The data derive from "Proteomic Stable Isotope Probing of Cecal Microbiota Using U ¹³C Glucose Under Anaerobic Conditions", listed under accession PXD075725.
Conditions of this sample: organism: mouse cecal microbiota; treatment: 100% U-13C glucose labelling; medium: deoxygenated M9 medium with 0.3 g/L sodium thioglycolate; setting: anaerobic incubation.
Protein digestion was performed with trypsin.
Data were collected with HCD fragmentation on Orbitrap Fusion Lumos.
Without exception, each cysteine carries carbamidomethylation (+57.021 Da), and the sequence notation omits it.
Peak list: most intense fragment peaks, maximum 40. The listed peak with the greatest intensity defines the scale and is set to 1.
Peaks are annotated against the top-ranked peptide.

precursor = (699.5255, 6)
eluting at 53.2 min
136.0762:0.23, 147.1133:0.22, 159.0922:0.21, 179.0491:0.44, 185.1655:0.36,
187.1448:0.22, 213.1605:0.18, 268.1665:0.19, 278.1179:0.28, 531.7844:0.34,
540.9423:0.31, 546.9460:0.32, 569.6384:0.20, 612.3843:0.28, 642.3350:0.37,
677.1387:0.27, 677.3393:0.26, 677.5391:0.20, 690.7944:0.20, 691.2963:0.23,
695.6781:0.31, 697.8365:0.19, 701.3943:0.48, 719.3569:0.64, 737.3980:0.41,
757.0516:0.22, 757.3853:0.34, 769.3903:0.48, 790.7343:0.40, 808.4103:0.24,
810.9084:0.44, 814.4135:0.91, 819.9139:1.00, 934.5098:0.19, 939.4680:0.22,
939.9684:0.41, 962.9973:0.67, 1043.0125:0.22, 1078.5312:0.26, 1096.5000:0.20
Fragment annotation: y1 +K (147.1133); y17²⁺ (962.9973); y17³⁺ (642.3350); y18²⁺ +C (1043.0125); y18³⁺ (695.6781); y19²⁺ +A (1078.5312); y19³⁺ (719.3569); y20³⁺ +I (757.0516); y21³⁺ +T (790.7343); y22³⁺ +A (814.4135); b14²⁺ (769.3903); b15²⁺ +T (819.9139); b15³⁺ (546.9460); b15-H2O²⁺ (810.9084); y20³⁺ isotope (757.3853)
Hits:
1) HNQLLMTRPAFGGNTIATIACPDNRPQMATVRPGVMQK (tentative)
Observed mass: 4191.109 Da